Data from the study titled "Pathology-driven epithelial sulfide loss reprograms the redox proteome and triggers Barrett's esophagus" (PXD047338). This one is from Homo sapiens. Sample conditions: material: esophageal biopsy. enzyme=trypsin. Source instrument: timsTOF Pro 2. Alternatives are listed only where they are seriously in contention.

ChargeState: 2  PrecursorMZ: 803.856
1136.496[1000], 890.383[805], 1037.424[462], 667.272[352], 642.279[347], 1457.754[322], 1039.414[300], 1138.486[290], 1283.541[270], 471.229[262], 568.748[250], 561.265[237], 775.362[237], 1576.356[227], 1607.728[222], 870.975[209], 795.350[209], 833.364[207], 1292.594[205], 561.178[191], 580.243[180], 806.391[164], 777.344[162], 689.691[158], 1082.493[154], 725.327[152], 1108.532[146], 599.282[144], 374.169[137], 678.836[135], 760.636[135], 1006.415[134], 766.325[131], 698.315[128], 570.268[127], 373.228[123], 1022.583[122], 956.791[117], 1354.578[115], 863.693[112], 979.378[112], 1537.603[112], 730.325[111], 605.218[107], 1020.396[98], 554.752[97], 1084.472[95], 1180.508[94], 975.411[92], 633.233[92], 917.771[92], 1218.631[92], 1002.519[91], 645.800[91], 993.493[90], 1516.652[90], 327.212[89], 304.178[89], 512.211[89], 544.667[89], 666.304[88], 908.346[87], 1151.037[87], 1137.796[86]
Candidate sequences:
1. FGVEQDVDM(ox)VFASF	confident
Modifications: oxidation on M9 | Molecular formula: C73H103N15O24S | Monoisotopic mass: 1605.7021 Da | Explained intensity: 32% | Backbone bonds with an ion: 7 of 13 | Protein match: Pyruvate kinase PKM (PKM, P14618) | Position in protein: 231-244 | Species: Homo sapiens | Measured neutral mass: 1605.697 Da | Order not shown by the fragments: F1-Q5, D6-V7, S13-F14
Ion assignments:
  471.229 y4
  561.265 b5
  775.362 b7
  795.350 p-NH3^2+
  890.383 b8
  1020.396 b9-NH3
  1037.424 b9
  1136.496 b10
  1283.541 b11
  1354.578 b12